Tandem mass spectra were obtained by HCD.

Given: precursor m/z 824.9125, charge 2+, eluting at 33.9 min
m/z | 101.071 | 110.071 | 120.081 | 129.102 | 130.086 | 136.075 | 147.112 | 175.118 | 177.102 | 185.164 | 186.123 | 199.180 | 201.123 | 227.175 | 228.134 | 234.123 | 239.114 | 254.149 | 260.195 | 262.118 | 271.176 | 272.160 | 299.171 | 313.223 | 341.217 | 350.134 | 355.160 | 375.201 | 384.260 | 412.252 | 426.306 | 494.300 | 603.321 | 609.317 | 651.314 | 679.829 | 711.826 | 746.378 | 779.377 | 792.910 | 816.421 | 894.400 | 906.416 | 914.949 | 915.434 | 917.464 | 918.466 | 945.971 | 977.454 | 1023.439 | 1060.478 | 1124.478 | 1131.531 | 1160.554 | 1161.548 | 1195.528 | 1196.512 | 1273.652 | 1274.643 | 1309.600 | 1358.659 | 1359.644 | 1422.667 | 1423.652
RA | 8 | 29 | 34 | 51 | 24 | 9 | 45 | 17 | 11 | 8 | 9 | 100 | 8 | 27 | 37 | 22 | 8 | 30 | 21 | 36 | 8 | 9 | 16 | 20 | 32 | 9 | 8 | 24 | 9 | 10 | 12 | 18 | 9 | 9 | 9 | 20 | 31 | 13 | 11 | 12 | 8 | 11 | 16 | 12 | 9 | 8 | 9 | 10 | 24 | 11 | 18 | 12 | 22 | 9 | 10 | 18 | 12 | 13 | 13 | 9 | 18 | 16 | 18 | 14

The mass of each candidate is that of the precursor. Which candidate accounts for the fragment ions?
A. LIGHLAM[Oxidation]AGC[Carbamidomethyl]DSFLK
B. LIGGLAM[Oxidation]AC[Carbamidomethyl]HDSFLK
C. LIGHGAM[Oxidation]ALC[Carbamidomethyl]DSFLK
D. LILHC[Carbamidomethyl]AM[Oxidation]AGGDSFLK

Final answer: B, LIGGLAM[Oxidation]AC[Carbamidomethyl]HDSFLK. Count of matched b and y ions: 7 for A, 13 for B, 7 for C and 7 for D.

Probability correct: 99%
Peak labels: 110.071 immonium H | 120.081 immonium F | 129.102 y1-H2O | 130.086 y1-NH3 | 147.112 y1 | 199.180 a2 | 227.175 b2 | 228.134 internal IGG | 260.195 y2 | 299.171 internal GGLA | 313.223 a4 | 341.217 b4 | 350.134 internal DSF | 494.300 y4 | 609.317 y5 | 679.829 y13-CH4SO++ | 711.826 y13++ | 746.378 y6 | 792.910 precursor-CH4SO++ | 906.416 y7 | 977.454 y8 | 1124.478 y9 | 1195.528 y10 | 1422.667 y13